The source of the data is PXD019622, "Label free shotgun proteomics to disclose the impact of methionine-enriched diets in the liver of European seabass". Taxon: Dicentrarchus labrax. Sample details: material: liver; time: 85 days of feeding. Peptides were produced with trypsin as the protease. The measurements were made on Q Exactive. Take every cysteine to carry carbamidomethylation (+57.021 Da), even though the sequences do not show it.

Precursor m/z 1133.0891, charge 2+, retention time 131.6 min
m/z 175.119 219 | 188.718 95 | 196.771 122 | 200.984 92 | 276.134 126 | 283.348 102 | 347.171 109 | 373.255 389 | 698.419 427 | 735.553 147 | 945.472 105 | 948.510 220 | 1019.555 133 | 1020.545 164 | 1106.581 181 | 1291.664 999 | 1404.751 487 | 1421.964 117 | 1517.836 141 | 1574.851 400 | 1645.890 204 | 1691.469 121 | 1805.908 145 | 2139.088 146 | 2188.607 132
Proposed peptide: LAFGACAGLIGQSASYPLDVVR, 99%
Monoisotopic mass: 2264.1623 Da; Error: +0.6 ppm; Intensity explained: 76%; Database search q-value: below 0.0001; Protein: Mitochondrial coenzyme A transporter SLC25A42 (LOC127350270, A0A8C4FDX3); Taxon: Dicentrarchus labrax; Observed mass: 2264.164 Da; Order taken from the database: L1-A5, G11-Q12, S15-Y16, P17-D19
Marked peaks: 175.119 y1, 276.134 internal AFG, 347.171 internal AFGA, 373.255 y3, 698.419 y6, 948.510 y8, 1019.555 y9, 1106.581 y10, 1291.664 y12, 1404.751 y13, 1517.836 y14, 1574.851 y15, 1645.890 y16, 1805.908 y17